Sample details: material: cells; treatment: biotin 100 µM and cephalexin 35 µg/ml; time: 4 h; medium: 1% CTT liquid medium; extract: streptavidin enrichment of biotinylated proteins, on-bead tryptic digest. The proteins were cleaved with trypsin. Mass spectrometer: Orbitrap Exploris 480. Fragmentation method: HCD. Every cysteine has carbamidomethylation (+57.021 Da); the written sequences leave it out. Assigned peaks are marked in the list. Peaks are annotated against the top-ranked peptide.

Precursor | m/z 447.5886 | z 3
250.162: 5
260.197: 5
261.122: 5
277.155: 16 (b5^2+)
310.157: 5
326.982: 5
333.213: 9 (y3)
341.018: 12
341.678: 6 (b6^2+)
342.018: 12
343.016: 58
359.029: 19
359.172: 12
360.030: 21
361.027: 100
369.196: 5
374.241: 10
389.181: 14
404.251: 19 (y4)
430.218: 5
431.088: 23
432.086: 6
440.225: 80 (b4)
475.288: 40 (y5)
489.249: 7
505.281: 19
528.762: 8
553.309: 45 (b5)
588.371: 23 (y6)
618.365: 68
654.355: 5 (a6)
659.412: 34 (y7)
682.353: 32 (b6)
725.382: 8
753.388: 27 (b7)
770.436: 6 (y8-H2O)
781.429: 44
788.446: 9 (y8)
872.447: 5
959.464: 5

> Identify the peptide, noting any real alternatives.
RAPDIEALAASVK
Est. probability: 99%

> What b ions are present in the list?
b4, b5, b6 and b7.